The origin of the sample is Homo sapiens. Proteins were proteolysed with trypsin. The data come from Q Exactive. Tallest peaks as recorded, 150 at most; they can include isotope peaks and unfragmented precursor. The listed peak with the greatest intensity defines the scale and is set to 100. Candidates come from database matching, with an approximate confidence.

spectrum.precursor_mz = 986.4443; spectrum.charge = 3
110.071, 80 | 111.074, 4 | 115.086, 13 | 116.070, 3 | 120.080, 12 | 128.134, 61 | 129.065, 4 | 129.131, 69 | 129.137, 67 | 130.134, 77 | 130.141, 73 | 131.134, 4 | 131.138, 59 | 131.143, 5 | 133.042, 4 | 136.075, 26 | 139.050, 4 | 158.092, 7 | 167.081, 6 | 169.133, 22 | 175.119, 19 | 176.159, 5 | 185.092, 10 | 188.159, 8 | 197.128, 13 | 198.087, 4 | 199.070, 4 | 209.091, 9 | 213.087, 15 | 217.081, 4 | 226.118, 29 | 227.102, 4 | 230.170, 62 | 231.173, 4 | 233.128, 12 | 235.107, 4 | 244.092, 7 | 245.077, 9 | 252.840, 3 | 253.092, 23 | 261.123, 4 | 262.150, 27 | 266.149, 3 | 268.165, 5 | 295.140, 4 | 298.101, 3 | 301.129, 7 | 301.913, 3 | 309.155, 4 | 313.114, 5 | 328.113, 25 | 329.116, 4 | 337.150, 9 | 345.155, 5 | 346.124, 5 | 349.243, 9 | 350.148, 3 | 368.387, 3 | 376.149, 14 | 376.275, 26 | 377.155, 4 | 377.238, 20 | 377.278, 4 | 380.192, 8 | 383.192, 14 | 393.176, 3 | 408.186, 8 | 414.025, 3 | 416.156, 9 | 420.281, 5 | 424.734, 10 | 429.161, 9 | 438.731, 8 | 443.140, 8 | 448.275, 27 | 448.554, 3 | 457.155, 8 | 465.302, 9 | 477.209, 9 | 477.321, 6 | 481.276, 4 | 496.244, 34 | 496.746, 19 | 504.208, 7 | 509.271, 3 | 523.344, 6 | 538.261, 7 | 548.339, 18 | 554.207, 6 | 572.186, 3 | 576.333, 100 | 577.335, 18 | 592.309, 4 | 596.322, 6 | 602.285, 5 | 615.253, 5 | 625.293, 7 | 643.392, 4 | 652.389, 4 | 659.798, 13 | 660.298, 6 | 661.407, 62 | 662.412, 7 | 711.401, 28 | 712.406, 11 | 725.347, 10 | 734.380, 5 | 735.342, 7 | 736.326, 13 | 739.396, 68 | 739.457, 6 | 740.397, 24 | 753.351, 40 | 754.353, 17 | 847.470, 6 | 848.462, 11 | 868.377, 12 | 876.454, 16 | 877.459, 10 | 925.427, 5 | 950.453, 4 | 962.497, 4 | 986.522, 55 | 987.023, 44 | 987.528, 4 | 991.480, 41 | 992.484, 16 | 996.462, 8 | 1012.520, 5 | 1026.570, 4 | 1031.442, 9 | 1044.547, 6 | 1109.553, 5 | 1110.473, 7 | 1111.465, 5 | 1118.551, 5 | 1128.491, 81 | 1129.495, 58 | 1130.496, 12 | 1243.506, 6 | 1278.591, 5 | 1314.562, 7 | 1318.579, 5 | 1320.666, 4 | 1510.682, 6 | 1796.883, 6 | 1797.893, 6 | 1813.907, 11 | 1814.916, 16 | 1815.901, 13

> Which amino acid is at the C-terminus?
R, arginine.

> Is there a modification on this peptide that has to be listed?
Yes. Modification entry: a TMT 6/10/11-plex tag on the N-terminus.

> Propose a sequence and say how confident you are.
1. (tmt)-FAQYHDPDDEPVADPYDQSFESR: confident

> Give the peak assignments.
110.071 = H immonium, 111.074 = H immonium+i, 120.080 = F immonium, 128.134 = reporter, 129.131 = reporter, 129.137 = reporter, 130.134 = reporter, 130.141 = reporter, 131.134 = reporter, 131.138 = reporter, 131.143 = reporter, 136.075 = Y immonium, 158.092 = y1-NH3, 169.133 = PV-CO internal, 175.119 = y1, 185.092 = DP-CO internal, 197.128 = PV internal, 199.070 = ES-H2O internal, 209.091 = EP-H2O internal, 213.087 = DP internal, 217.081 = ES internal, 227.102 = EP internal, 230.170 = whole tag, 231.173 = whole tag+i, 235.107 = SF internal, 244.092 = DQ internal, 245.077 = DE internal, 253.092 = HD internal, 261.123 = y4-NH3^2, 262.150 = y2, 268.165 = PVA internal, 301.129 = YH internal, 328.113 = DPD internal, 329.116 = DPD internal+i, 349.243 = a1, 350.148 = HDP internal, 376.149 = DPY internal, 377.155 = DPY internal+i, 377.238 = b1, 383.192 = PVAD internal, 416.156 = YHD internal, 420.281 = a2, 438.731 = b5^2, 443.140 = DPDD internal, 448.275 = b2, 457.155 = PDDE internal, 496.244 = b6^2, 496.746 = b6^2+i, 504.208 = PYDQ internal, 538.261 = y4, 548.339 = a3, 554.207 = PDDEP internal, 576.333 = b3, 577.335 = b3+i, 602.285 = b8^2, 625.293 = y5, 659.798 = b9^2, 660.298 = b9^2+i, 711.401 = a4, 712.406 = a4+i, 735.342 = y6-H2O, 736.326 = y6-NH3, 739.396 = b4, 740.397 = b4+i, 753.351 = y6, 754.353 = y6+i, 848.462 = a5, 868.377 = y7, 876.454 = b5, 877.459 = b5+i, 991.480 = b6, 992.484 = b6+i, 1031.442 = y8, 1110.473 = y9-H2O, 1128.491 = y9, 1129.495 = y9+i, 1130.496 = y9+2i, 1314.562 = y11, 1318.579 = b9, 1510.682 = y13